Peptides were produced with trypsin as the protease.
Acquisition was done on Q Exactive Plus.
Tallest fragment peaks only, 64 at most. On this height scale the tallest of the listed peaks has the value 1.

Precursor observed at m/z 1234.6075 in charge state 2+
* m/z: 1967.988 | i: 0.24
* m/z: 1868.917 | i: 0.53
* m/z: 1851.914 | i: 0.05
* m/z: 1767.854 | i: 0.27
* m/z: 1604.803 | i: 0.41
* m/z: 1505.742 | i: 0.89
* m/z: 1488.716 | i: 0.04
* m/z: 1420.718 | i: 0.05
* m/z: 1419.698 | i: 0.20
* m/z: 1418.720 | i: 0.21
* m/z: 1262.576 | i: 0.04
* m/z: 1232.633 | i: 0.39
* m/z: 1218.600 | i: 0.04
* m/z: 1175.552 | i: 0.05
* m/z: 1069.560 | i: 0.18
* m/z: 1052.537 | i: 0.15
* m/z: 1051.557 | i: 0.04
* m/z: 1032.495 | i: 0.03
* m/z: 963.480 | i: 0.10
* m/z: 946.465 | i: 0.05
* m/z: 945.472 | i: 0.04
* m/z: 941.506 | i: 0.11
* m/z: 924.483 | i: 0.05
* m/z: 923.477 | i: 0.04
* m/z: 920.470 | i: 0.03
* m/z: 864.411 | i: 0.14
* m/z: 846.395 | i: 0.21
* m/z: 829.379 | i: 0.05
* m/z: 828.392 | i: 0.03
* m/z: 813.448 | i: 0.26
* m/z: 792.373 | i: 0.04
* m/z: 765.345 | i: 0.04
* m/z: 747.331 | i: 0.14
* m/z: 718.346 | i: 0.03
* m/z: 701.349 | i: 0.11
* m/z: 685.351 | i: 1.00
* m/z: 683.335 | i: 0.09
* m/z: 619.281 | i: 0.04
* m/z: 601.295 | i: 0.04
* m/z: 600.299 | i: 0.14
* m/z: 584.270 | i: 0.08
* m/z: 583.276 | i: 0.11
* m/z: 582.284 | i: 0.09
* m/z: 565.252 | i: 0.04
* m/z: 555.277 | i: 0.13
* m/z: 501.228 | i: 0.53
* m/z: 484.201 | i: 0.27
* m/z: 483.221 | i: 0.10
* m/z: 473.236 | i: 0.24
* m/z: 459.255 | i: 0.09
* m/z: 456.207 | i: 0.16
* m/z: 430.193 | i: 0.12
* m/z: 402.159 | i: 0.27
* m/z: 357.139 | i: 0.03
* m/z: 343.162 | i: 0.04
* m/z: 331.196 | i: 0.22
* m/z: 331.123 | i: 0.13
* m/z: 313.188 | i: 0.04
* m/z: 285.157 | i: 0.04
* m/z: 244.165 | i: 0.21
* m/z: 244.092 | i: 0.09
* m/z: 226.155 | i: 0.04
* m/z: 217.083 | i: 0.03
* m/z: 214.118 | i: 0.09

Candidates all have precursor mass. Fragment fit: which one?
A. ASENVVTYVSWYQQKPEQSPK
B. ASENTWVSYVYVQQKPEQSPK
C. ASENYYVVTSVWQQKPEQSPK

Answer: A
Matched b and y ions stand at 20 for A, 8 for B and 8 for C.

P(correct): 99%
Annotated peaks:
y2	244.165
y3	331.196
y4	459.255
y6	685.351
y7	813.448
y8	941.506
y9	1069.560
y10	1232.633
y11	1418.720
y12	1505.742
y13	1604.803
y14	1767.854
y15	1868.917
y16	1967.988
b4	402.159
b5	501.228
b6	600.299
b7	701.349
b8	864.411
b9	963.480
y2-H2O	226.155
y3-H2O	313.188
y8-NH3	924.483
y9-H2O	1051.557
y9-NH3	1052.537
y12-NH3	1488.716
y15-NH3	1851.914
b5-H2O	483.221
b5-NH3	484.201
b6-H2O	582.284
b6-NH3	583.276
b7-H2O	683.335
b8-H2O	846.395
b9-H2O	945.472
b9-NH3	946.465
b10-H2O	1032.495
a5	473.236
int(NV)	214.118
int(SE)	217.083
int(EN)	244.092
int(SEN)	331.123
int(ENV)	343.162
int(SENV)	430.193